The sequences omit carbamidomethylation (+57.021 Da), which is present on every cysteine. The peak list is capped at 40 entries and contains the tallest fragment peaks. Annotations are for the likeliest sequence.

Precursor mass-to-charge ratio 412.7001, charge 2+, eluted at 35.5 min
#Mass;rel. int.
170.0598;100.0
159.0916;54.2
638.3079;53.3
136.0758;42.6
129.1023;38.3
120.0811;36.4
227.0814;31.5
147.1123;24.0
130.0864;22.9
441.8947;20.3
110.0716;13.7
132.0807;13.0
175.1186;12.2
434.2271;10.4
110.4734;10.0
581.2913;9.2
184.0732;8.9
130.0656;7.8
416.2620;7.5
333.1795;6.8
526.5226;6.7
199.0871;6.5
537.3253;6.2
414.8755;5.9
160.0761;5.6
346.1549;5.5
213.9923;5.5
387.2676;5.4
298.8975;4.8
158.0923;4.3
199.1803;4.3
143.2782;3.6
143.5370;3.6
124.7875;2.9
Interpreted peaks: {"y(1)": 147.1123, "y(3)": 333.1795, "y(4)": 434.2271, "y(5)": 581.2913, "y(6)": 638.3079, "y(1)-H2O": 129.1023, "y(1)-NH3": 130.0864, "imm(F)": 120.0811, "imm(W)": 159.0916}
Best candidate: WGFTGQ(+0.98)K
Assignment confidence: firm, 99%
Alternatives: none found
Calculated mass: 823.3865 Da
Precursor error: -1.0 ppm
Bonds covered: 5 of 6
Source protein: UDP-glucose:glycoprotein glucosyltransferase 1 (UGGT1, Q9NYU2)
Measured neutral mass: 823.386 Da

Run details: Derived from Homo sapiens. Protease for the digest: trypsin. Fragmentation mode: HCD.